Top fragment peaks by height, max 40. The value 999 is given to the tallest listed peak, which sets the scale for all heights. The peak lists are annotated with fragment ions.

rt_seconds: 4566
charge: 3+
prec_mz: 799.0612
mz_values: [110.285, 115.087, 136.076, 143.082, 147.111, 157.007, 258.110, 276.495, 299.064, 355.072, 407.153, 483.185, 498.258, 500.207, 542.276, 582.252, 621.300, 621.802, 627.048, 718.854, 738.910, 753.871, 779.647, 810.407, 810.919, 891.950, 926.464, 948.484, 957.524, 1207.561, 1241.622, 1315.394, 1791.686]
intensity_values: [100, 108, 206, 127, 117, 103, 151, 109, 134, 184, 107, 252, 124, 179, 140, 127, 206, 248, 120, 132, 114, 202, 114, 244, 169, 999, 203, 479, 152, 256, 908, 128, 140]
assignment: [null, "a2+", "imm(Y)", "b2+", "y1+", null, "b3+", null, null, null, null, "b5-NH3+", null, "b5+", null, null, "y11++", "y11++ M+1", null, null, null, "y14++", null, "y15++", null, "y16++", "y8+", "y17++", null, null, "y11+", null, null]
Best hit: AADNQIYIAGHPAFVNYSTSQK
Certainty: strong
Also possible: -
PTMs: none; Formula: C107H159N29O34; Calculated monoisotopic mass: 2394.1604 Da; Precursor error: +0.6 ppm; From protein: Heterogeneous nuclear ribonucleoprotein L (HNRNPL, P14866); Location: 157-178; Measured neutral mass: 2394.162 Da; Order taken from the database: N4-Q5, A9-H11, P12-F14, V15-Q21

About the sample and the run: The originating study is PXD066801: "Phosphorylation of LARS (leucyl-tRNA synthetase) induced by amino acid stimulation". Sampled organism(s): Homo sapiens. Conditions of this sample: strain: HEK293T; material: cells; genotype: overexpression of FLAG-tagged LARS; extract: anti-FLAG affinity purification, in-gel digest of LARS band. Protease for the digest: trypsin. Spectra were acquired on Orbitrap Eclipse.